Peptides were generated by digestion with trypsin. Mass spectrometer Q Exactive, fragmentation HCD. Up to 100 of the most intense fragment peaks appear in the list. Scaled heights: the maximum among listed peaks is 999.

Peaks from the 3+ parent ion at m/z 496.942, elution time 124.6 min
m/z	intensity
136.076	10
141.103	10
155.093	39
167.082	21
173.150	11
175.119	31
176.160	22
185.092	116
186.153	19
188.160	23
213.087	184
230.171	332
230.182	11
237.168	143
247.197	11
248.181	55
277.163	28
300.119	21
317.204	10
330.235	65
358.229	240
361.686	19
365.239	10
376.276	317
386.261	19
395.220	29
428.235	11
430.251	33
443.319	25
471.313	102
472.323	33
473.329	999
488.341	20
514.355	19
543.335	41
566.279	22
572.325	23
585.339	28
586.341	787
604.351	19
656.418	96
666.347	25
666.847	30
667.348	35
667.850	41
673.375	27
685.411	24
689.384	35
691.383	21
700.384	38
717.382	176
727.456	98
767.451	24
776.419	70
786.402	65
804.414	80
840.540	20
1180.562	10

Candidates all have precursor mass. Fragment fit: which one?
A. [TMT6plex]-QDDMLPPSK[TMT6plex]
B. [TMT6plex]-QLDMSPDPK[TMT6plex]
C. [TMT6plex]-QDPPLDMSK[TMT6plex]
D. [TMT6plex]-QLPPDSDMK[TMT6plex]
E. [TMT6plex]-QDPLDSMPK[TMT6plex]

Best fit: B

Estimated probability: 99%
Identified fragments:
- 167.082: internal SP-18
- 185.092: internal SP
- 213.087: internal PD
- 230.171: tag ion
- 237.168: y2^2+
- 300.119: internal SPD
- 330.235: a1
- 358.229: b1
- 376.276: y1
- 443.319: a2
- 471.313: b2
- 473.329: y2
- 586.341: b3
- 685.411: y4
- 689.384: a4
- 717.382: b4
- 776.419: a5
- 786.402: b5-18
- 804.414: b5